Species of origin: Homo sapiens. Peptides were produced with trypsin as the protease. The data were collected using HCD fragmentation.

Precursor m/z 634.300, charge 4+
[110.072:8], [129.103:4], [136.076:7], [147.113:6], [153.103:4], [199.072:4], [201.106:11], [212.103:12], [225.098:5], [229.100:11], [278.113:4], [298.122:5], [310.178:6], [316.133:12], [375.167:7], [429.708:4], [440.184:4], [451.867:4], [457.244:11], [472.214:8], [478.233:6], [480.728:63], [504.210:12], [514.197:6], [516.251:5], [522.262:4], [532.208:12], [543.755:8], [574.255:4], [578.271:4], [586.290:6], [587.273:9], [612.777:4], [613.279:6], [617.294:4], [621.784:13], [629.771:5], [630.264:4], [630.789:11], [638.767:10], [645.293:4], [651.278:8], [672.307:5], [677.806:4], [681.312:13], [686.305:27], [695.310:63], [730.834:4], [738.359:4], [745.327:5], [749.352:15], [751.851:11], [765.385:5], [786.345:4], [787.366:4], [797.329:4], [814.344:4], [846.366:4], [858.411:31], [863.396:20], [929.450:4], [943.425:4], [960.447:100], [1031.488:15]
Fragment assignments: 147.113 (y1 +K); 310.178 (y2 +Y); 457.244 (y3 +F); 586.290 (y4 +E); 749.352 (y5 +Y); 863.396 (y6 +N); 960.447 (y7 +P); 480.728 (y7++); 1031.488 (y8 +A); 516.251 (y8++); 225.098 (b2 +HS); 745.327 (b6); 858.411 (b7 +I); 429.708 (b7++); 478.233 (b8++ +P); 543.755 (b9++ +M); 587.273 (b10++ +S); 630.789 (b11++ +S); 695.310 (b12++ +E); 751.851 (b13++ +I); 787.366 (b14++ +A); 129.103 (y1-H2O); 846.366 (y6-NH3); 943.425 (y7-NH3); 472.214 (y7-NH3++); 672.307 (y11-NH3++); 613.279 (b5-H2O); 578.271 (b10-H2O++); 621.784 (b11-H2O++); 686.305 (b12-H2O++); 201.106 (internal-PM-CO); 212.103 (internal-PN); 229.100 (internal-PM); 278.113 (internal-YN); 298.122 (internal-PMS-H2O); 316.133 (internal-PMS); 375.167 (internal-PNY); 440.184 (internal-YEF); 504.210 (internal-PNYE); 532.208 (internal-PMSSE); 645.293 (internal-PMSSEI); 651.278 (internal-PNYEF); 814.344 (internal-PNYEFY); 110.072 (imm. H); 136.076 (imm. Y)
Sequence: HSDKYNIPMSSEIAPNYEFYK via the M+1 peak (confidence 90%)
Mods: none; Monoisotopic mass: 2532.1631 Da; Protein match: Forkhead box protein P2 (FOXP2, O15409); Protein positions: 479-499; Neutral mass: 2533.171 Da (M+1 peak); Residues the ladder does not order: H1-S2, D3-N6